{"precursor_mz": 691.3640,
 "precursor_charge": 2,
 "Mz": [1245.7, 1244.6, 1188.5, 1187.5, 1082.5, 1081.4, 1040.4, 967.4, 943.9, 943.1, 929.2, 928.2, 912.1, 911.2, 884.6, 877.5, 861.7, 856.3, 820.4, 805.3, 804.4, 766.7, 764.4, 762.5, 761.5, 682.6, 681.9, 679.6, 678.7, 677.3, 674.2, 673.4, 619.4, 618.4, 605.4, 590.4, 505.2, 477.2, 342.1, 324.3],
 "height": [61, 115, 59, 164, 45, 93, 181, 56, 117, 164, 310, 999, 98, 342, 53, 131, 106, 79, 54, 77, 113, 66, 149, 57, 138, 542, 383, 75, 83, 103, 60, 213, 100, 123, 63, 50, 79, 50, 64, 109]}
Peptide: HGFYLSSSVGSLK, 90%
Precursor mass error: +7.0 ppm
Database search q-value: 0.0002
Explained peaks:
  677.3 y_7+
  764.4 y_8+
  877.5 y_9+
  1040.4 y_10+
  1187.5 y_11+
  1244.6 y_12+
  342.1 b_3+
  505.2 b_4+
  618.4 b_5+
  324.3 b_3-H2O+
  477.2 a_4+
  682.6 parent-H2O++
  1188.5 y_11+ isotope
  1245.7 y_12+ isotope

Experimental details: Species in the dataset: Bathymodiolus thermophilus and Bathymodiolus azoricus. Sample conditions: material: gill tissue. Cleaved with trypsin. MS2 resolution: low (0.5 m/z tolerance).